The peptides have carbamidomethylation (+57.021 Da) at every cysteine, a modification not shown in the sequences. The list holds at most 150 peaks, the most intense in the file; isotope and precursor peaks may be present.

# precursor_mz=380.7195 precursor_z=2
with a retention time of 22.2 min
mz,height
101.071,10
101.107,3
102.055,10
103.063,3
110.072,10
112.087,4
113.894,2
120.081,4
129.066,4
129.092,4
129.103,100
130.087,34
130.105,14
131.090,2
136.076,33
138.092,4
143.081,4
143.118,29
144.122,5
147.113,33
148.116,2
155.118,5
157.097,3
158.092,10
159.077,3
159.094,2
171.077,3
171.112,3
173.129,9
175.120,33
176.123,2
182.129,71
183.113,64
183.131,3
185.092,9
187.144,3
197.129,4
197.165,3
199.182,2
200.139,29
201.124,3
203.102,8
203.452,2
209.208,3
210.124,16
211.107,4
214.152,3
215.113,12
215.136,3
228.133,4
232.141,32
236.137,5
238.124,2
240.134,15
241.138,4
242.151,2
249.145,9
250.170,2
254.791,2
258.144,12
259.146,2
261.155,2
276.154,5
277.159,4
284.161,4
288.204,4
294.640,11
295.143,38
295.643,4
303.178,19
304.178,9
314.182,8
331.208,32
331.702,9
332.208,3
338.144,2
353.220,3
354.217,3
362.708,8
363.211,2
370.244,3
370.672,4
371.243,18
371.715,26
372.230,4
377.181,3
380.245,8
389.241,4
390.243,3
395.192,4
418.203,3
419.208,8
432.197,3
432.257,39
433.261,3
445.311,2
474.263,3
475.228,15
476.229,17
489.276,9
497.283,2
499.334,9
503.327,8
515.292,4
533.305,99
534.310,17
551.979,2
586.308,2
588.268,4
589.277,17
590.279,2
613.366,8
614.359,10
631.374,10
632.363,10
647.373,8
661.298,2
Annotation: 175.120 is y1 +R, 232.141 is y2 +G, 331.208 is y3 +V, 432.257 is y4 +T, 533.305 is y5 +T, 632.363 is y6 +V, 228.133 is b2 +QV, 586.308 is b6, 158.092 is y1-NH3, 215.113 is y2-NH3, 314.182 is y3-NH3, 515.292 is y5-H2O, 614.359 is y6-H2O, 210.124 is b2-H2O, 211.107 is b2-NH3, 101.071 is a1, 200.139 is a2, 371.715 is precursor-H2O++, 240.134 is internal TVG-H2O, 258.144 is internal TVG, 112.087 is R-NH3 immonium, 159.094 is y1-NH3 isotope, 176.123 is y1 isotope, 241.138 is internal TVG-H2O isotope, 259.146 is internal TVG isotope, 332.208 is y3 isotope, 433.261 is y4 isotope, 534.310 is y5 isotope
Rank 1: QVTTVGR (prob. 99%)
Modifications: none
Calculated mass: 759.4239 Da
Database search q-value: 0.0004
Source protein: Large neutral amino acids transporter small subunit 4 (SLC43A2, Q8N370)
Species: Homo sapiens

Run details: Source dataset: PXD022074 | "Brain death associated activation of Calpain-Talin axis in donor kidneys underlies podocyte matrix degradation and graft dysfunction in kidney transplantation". Material from Homo sapiens was analysed. Sample details: run type: fraction series; material: kidney cortex biopsy, pooled; fraction: gel slice 04. Digest: trypsin. The instrument was Q Exactive HF.